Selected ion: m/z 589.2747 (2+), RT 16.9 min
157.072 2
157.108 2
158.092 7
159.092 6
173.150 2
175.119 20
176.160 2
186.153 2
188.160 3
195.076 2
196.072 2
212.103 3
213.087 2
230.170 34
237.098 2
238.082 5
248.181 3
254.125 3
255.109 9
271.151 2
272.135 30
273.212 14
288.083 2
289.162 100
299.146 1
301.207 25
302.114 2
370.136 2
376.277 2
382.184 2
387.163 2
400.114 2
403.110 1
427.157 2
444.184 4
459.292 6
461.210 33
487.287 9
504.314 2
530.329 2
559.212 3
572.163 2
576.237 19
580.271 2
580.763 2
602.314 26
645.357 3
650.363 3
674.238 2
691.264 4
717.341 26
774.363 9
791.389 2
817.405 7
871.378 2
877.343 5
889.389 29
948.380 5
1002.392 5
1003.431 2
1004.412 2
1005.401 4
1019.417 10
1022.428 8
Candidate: (tmt)-AWDDGDNR
Conf.: confident
Runners-up: nothing close
Calculated mass: 1176.5363 Da
Backbone bonds with an ion: 7 of 7
Source protein: Testis expressed 264 (Tex264, A6I2V0)
Position in protein: 250-257
Species: Rattus norvegicus
Stretches of unproven order: none
Assigned peaks:
175.12  y1
289.16  y2
461.21  y4
576.24  y5
691.26  y6
877.34  y7
301.21  b1
487.29  b2
602.31  b3
717.34  b4
774.36  b5
889.39  b6
1003.43  b7
157.11  y1-H2O
158.09  y1-NH3
271.15  y2-H2O
272.14  y2-NH3
387.16  y3-NH3
444.18  y4-NH3
559.21  y5-NH3
674.24  y6-NH3
871.38  b6-H2O
273.21  a1
459.29  a2
580.27  precursor-H2O 2+
580.76  precursor-NH3 2+
288.08  internal-DDG
302.11  internal-WD
403.11  internal-DDGD
159.09  immonium W
230.17  intact tag

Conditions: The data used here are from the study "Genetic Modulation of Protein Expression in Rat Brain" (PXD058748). The sample was prepared from Rattus norvegicus. Conditions of this sample: material: whole brain. The sample was digested using trypsin. The mass spectrometer used was Orbitrap Fusion, with HCD as the fragmentation method.